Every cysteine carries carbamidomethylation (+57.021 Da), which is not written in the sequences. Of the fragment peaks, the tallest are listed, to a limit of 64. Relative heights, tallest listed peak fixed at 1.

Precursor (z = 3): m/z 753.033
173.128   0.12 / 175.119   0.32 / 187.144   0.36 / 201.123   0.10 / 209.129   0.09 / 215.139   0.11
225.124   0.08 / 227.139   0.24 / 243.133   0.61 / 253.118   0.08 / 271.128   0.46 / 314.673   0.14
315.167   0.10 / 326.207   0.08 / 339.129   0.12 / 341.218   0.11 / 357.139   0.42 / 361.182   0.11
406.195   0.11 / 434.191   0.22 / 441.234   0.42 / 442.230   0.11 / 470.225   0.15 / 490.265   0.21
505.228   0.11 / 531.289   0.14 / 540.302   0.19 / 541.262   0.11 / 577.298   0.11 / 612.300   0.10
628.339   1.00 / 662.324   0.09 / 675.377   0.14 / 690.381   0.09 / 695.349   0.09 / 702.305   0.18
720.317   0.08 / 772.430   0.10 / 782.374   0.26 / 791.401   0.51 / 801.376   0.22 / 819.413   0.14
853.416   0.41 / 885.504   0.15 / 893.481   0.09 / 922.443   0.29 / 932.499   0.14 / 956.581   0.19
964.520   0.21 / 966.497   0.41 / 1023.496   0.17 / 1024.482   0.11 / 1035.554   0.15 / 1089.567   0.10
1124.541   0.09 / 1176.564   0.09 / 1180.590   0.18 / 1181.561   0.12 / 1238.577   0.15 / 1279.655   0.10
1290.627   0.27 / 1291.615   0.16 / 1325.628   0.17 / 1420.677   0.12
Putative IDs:
#1 (+42.01)-DLYANTVLSGGTTMYPGIADR, probability 0.40
#2 (+42.01)-DLYANTVLSGGTTMYPGLADR, probability 0.40
#3 another sequence or form, probability 0.20
These differ only by I and L, which have the same mass.
Ions assigned (first sequence): 173.13 [internal-TV-CO], 175.12 [y1], 201.12 [internal-TV], 243.13 [a2], 253.12 [b2-H2O], 271.13 [b2], 314.67 [y6^2], 315.17 [internal-NTV], 361.18 [y3], 406.20 [a3], 434.19 [b3], 505.23 [b4], 531.29 [y5], 628.34 [y6], 702.31 [b6-H2O], 720.32 [b6], 791.40 [y7], 801.38 [b7-H2O], 922.44 [y8], 1023.50 [y9], 1124.54 [y10], 1181.56 [y11], 1238.58 [y12], 1420.68 [y14-H2O]

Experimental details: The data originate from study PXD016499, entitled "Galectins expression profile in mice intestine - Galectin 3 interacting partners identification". Organism: Mus musculus. The sample: strain: C57BL/6; material: jejunum enterocytes. The sample was digested using trypsin. The spectra were recorded with HCD fragmentation.